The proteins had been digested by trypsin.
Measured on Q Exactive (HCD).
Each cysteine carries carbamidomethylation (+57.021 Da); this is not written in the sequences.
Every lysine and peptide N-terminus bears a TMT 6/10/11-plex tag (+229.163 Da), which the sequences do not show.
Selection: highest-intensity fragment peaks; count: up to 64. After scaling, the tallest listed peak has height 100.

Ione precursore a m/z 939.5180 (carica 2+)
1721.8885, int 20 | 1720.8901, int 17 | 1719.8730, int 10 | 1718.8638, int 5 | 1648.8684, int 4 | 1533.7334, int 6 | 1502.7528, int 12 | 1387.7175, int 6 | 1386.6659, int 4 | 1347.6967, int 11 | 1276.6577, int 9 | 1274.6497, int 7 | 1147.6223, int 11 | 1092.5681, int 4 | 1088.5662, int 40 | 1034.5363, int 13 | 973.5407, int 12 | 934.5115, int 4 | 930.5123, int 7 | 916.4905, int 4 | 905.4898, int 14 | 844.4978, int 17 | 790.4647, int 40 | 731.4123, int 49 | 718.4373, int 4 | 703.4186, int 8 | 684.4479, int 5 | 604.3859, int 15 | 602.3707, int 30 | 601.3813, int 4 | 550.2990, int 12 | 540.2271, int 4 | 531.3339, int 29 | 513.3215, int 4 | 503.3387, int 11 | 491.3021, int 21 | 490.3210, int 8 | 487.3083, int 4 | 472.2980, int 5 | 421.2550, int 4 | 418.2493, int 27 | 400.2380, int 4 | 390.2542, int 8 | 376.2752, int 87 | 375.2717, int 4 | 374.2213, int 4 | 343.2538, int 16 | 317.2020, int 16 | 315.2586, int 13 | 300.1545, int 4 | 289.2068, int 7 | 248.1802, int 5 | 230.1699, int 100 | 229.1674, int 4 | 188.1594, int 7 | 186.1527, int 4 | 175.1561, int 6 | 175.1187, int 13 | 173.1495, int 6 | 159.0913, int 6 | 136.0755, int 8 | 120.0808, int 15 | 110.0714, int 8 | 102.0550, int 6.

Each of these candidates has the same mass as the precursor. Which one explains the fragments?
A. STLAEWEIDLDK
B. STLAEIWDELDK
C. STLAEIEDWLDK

The answer is C, STLAEIEDWLDK. Matches among the b and y ions: 14 for A, 16 for B and 20 for C.

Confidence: confident
Peak labels:
230.1699 → intact tag
376.2752 → y1
731.4123 → b5
790.4647 → y4
1088.5662 → b8
602.3707 → b4
531.3339 → b3
418.2493 → b2
491.3021 → y2
844.4978 → b6
317.2020 → b1
604.3859 → y3
905.4898 → y5
1034.5363 → y6
1502.7528 → b11
973.5407 → b7
1347.6967 → y9
503.3387 → a3
1147.6223 → y7
1276.6577 → y8
703.4186 → a5
390.2542 → a2
1274.6497 → b9
930.5123 → precursor-18^2
289.2068 → a1
159.0913 → immonium W
1387.7175 → b10
102.0550 → immonium E
400.2380 → b2-18
513.3215 → b3-18
Probable co-eluting peptide: IFVEESIYDEFVR [z=2] - y1 175.1187, y3 421.2550, b2 490.3210, y4 550.2990, b4 718.4373, b6 934.5115